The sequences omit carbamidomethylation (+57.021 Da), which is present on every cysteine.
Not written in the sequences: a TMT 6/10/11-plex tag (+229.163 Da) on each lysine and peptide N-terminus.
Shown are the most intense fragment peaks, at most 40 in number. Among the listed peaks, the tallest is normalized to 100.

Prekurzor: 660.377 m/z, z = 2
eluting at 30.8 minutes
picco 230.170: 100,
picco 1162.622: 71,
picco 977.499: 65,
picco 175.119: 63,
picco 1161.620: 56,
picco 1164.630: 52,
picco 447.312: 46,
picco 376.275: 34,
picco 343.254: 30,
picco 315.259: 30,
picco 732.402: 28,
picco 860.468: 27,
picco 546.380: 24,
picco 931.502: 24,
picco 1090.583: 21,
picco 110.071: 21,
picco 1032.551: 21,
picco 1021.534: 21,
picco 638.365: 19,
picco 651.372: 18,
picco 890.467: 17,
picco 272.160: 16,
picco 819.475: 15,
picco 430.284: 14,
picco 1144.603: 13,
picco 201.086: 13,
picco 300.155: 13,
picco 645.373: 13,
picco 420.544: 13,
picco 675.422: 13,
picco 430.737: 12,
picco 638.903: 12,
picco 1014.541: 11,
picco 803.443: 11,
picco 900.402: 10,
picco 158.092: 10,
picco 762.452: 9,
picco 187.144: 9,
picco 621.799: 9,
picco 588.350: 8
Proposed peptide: LSGTGSAGATIR
Conf.: 0.99
Alternatives: none close
Modified residues: only the fixed ones | Elemental formula: C52[13C]4H99N16[15N]O19 | Theoretical neutral mass: 1318.7408 Da | Bonds covered: 10 of 11 | From protein: Phosphoglucomutase-1 (Pgm1, Q9D0F9) | Residues: 504-515 | Measured neutral mass: 1318.739 Da
Interpreted peaks: y1-NH3 158.092; y1 175.119; tag ion 230.170; a1 315.259; b1 343.254; b2 430.284; b4 588.350; b5 645.373; parent-H2O++ 651.372; b6 732.402; b7 803.443; b8 860.468; y10 890.467; b9 931.502; y11 977.499; b10-H2O 1014.541; b10 1032.551

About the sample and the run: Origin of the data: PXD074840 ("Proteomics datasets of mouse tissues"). Sample source (organism): Mus musculus. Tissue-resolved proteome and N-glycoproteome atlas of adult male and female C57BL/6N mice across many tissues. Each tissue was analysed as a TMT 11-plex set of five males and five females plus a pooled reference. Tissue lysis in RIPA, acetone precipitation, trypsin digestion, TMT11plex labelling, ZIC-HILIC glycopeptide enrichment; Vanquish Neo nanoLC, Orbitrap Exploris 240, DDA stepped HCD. The sample: strain: C57BL/6N; sex: male and female mixed in TMT set. Cleaved with trypsin. These are HCD spectra acquired on Orbitrap Exploris 240.